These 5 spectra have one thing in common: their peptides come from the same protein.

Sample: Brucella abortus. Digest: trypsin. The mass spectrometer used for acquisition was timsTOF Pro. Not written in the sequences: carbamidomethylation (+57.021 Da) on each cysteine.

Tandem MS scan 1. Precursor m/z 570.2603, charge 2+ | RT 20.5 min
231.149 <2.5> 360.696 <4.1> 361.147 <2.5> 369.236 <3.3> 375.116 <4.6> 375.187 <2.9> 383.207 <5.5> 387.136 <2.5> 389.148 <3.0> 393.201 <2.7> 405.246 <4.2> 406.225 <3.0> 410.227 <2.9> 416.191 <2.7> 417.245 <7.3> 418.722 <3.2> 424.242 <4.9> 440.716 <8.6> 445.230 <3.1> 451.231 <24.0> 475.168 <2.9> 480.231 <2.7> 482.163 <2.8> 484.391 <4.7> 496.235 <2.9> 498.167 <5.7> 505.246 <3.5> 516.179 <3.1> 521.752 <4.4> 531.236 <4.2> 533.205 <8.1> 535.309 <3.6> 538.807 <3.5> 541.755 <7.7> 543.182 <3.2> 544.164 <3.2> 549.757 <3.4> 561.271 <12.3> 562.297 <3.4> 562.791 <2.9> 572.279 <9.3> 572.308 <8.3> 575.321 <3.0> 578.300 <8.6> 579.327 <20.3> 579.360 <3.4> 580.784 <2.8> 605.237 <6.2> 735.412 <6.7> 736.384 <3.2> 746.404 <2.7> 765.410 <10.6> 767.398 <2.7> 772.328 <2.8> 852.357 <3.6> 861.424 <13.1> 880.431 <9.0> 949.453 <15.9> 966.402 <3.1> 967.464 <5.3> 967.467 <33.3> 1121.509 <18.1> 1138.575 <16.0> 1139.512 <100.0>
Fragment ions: 375.116 [b4+], 383.207 [y5++], 389.148 [int SDW], 440.716 [y6++], 451.231 [y3+], 541.755 [y8++], 543.182 [b5-H2O+], 562.297 [y4-NH3+], 579.327 [y4+], 765.410 [y5+], 880.431 [y6+], 949.453 [y7-H2O+], 967.464 [y7+], 1139.512 [precursor+]
Putative IDs:
1. GDSDWKFER - very strong

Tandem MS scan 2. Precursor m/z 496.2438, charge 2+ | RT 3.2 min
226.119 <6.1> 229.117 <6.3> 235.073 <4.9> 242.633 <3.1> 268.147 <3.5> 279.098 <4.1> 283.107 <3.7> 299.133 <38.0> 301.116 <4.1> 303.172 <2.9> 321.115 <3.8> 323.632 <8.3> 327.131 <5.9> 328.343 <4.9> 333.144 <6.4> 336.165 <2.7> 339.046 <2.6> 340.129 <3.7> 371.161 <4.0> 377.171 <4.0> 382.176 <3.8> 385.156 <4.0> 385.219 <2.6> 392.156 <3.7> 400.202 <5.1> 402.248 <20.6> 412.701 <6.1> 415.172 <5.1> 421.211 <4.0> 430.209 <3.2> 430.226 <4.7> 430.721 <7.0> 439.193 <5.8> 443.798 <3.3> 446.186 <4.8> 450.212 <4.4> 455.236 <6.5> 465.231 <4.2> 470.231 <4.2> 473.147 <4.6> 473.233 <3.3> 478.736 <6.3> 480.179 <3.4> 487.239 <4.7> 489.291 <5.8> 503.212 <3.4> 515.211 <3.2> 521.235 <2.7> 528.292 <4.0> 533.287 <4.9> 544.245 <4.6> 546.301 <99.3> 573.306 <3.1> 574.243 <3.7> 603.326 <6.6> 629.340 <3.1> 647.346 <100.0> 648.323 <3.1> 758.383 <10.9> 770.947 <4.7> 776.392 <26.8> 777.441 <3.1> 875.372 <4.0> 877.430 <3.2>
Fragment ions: 303.172 [y2+], 327.131 [b4-H2O+], 385.219 [y3-NH3+], 402.248 [y3+], 430.209 [y8-H2O++], 446.186 [b5+], 487.239 [precursor-H2O++], 503.212 [b6+], 528.292 [y5-H2O+], 546.301 [y5+], 629.340 [y6-H2O+], 647.346 [y6+], 758.383 [y7-H2O+], 776.392 [y7+], 877.430 [y8+]
Putative IDs:
1. GGTETGSVQR - very strong

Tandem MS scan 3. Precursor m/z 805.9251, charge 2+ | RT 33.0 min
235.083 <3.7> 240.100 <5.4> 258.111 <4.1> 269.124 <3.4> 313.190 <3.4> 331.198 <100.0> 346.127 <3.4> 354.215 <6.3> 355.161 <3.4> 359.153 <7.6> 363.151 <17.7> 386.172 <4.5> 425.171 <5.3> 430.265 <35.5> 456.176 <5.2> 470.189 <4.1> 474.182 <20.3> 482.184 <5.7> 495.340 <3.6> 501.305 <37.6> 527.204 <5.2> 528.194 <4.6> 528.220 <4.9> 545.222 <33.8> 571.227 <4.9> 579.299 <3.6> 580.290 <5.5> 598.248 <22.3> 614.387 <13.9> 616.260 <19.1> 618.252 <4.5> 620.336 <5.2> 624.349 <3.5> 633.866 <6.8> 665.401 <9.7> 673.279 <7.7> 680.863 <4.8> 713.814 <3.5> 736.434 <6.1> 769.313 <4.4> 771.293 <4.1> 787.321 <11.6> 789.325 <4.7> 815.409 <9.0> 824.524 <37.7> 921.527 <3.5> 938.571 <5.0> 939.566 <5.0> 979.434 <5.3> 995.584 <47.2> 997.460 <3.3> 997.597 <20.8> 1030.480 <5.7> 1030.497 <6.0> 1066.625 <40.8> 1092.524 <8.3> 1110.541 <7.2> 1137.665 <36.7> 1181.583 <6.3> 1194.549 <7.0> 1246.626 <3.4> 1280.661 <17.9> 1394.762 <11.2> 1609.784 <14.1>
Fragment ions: 258.111 [int EQ], 269.124 [int GNP], 313.190 [y3-H2O+], 331.198 [y3+], 346.127 [b3+], 430.265 [y4+], 456.176 [b4-H2O+], 474.182 [b4+], 501.305 [y5+], 527.204 [b5-H2O+], 528.194 [b5-NH3+], 545.222 [b5+], 598.248 [b6-H2O+], 614.387 [y6+], 616.260 [b6+], 673.279 [b7+], 769.313 [b8-H2O+], 787.321 [b8+], 824.524 [y8+], 938.571 [y9+], 939.566 [y9+ 13C], 995.584 [y10+], 997.460 [b10+], 1066.625 [y11+], 1092.524 [b11-H2O+], 1110.541 [b11+], 1137.665 [y12+], 1181.583 [b12+], 1280.661 [b13+], 1394.762 [y14+]
Putative IDs:
1. DTEQAAGNPLIAVPSK - very strong

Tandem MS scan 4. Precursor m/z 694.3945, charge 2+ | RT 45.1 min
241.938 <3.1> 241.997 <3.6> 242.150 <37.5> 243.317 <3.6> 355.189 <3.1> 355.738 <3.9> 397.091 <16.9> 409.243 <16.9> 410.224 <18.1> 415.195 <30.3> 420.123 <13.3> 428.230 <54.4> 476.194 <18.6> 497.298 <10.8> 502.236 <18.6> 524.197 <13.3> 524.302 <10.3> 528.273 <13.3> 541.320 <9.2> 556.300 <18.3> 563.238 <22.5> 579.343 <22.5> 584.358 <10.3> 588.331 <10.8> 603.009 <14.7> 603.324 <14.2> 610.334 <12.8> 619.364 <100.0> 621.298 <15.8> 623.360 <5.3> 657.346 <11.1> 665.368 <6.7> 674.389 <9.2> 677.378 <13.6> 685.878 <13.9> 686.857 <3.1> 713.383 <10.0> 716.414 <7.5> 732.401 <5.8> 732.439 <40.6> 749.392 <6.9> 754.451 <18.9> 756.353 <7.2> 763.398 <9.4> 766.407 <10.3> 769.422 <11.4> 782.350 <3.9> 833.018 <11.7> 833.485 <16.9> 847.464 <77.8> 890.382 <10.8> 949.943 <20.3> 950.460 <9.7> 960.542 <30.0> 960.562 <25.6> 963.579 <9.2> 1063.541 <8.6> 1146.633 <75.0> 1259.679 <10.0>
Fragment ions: 242.150 [b2+], 410.224 [b3-H2O+], 415.195 [int WID], 428.230 [b3+], 541.320 [b4+], 619.364 [y5+], 685.878 [precursor-NH3++], 732.439 [y6+], 769.422 [b6+], 847.464 [y7+], 960.542 [y8+], 1146.633 [y9+]
Putative IDs:
1. LQWIDIPIAYR - very strong

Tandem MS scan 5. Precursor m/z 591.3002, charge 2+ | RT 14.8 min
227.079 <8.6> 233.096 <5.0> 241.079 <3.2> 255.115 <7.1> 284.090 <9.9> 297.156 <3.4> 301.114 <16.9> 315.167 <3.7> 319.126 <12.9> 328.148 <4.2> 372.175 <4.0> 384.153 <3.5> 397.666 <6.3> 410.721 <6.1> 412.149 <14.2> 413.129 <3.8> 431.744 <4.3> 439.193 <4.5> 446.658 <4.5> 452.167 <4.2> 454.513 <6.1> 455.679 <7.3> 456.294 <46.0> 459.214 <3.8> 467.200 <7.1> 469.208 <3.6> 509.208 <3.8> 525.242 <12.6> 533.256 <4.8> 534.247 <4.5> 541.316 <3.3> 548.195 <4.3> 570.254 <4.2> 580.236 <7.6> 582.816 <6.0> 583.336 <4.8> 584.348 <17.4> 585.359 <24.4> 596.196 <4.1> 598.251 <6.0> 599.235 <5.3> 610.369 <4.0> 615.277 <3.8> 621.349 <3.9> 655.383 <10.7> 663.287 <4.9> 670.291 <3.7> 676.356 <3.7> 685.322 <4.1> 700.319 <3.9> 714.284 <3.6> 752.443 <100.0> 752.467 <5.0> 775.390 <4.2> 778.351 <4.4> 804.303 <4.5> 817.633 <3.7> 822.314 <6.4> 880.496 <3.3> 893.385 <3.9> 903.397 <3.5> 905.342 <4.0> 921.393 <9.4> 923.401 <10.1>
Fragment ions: 284.090 [b3-H2O+], 297.156 [int QPA], 301.114 [int DGQ], 412.149 [b4-H2O+], 413.129 [b4-NH3+], 456.294 [y4+], 509.208 [b5-H2O+], 570.254 [a6+], 580.236 [b6-H2O+], 584.348 [y5+], 598.251 [b6+], 655.383 [y6+], 752.443 [y7+], 880.496 [y8+]
Putative IDs:
1. EDGQPAQPAIR - very strong

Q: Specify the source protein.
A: Uncharacterized protein (BruAb1_1666, Q57BJ9).

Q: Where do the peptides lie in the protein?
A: GDSDWKFER (133-141), GGTETGSVQR (300-309), EDGQPAQPAIR (322-332), DTEQAAGNPLIAVPSK (387-402), LQWIDIPIAYR (429-439).

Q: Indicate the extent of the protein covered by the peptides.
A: They cover 57 of 465 residues (12%).